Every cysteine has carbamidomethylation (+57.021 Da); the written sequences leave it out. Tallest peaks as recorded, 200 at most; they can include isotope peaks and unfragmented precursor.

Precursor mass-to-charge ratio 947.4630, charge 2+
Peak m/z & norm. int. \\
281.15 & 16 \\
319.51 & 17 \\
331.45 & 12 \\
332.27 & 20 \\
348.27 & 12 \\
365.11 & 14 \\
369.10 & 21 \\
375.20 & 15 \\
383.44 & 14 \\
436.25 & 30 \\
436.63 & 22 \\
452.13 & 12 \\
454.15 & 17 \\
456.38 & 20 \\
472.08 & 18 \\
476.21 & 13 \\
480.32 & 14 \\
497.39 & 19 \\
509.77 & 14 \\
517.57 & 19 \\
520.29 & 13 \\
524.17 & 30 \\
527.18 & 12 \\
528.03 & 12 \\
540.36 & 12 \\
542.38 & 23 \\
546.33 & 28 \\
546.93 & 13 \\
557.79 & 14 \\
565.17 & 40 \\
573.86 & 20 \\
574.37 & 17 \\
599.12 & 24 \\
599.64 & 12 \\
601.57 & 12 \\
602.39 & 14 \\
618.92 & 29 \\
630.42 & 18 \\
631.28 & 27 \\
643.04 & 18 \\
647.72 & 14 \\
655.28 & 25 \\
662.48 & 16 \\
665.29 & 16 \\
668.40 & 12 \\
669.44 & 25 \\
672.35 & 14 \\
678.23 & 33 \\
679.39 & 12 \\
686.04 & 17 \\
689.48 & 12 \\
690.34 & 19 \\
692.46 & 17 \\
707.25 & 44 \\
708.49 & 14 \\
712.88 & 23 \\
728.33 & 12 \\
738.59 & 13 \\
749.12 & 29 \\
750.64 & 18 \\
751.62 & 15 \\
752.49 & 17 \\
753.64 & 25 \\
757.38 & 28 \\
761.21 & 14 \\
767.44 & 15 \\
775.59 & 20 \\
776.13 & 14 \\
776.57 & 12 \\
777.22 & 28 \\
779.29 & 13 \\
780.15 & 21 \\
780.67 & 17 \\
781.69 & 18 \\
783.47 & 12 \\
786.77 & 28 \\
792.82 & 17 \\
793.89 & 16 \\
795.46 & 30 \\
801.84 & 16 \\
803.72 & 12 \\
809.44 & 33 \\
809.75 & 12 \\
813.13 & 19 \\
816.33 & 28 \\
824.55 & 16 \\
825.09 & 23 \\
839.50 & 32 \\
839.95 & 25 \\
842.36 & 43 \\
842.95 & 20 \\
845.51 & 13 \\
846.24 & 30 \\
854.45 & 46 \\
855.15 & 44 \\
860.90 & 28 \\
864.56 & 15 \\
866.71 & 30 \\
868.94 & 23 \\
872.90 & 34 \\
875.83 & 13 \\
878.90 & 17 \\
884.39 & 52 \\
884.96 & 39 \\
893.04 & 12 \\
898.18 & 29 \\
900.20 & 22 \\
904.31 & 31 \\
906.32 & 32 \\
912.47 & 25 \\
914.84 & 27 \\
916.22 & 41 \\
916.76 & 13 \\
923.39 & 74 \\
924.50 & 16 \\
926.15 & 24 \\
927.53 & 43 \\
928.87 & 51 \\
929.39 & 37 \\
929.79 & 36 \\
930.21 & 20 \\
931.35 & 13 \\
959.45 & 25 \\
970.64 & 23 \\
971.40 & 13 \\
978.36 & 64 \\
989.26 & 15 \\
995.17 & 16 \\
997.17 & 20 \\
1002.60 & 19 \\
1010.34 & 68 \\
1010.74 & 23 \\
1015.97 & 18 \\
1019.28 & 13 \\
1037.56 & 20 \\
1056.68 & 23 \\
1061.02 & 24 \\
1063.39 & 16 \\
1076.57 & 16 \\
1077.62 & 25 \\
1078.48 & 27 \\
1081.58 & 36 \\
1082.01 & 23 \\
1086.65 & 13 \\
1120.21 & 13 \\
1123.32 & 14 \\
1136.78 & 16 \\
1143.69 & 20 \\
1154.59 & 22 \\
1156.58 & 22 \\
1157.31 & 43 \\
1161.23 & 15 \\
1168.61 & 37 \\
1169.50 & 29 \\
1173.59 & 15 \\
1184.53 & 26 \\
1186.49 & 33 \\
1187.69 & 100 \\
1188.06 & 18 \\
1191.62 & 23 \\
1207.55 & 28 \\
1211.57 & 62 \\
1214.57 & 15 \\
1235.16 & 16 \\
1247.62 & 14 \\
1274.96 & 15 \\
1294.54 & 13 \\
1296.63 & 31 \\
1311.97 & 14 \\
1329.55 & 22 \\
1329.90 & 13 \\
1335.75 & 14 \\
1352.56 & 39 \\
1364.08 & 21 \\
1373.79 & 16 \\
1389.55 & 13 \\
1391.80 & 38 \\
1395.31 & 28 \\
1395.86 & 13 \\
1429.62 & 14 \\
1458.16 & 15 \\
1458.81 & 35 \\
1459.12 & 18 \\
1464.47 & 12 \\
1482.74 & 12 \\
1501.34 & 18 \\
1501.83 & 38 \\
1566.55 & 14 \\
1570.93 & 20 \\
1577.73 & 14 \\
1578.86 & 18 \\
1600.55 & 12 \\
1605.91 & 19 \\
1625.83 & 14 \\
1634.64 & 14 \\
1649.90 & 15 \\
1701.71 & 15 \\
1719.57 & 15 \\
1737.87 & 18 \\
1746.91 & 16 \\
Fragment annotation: y8 923.39, y9 1010.34, b10 884.39, y4 565.17, y11 1168.61, y10 1081.58, b16 1458.81, y12 1296.63, y3 436.25, b9-H2O 795.46, y11 iso1 1169.50, b15 1329.55, b13 1143.69, b17 1605.91, y8 iso1 924.50, y13 1395.86
Best match: AATALAVQSASGDSVEFNR
Probability correct: 99%
Molecular formula: C79H128N24O30
Theoretical neutral mass: 1892.9228 Da
Mass error: -6.0 ppm
Cleavages seen: 10 of 18
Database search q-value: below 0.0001
Protein's organism: Prymnesium parvum
Neutral mass: 1892.911 Da
Order not fixed by the main ion series: A1-A6, G12-D13, S14-V15, N18-R19

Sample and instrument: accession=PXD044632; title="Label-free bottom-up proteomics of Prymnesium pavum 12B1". The sample derives from Prymnesium parvum. The sample: strain: 12B1; material: lyophilized cell pellet; extract: tryptic peptides (urea/SDS lysate). Protein cleavage by trypsin. Fragmentation by CID; spectra measured on Orbitrap Fusion. Low-resolution MS/MS; allow 0.5 m/z on fragment masses.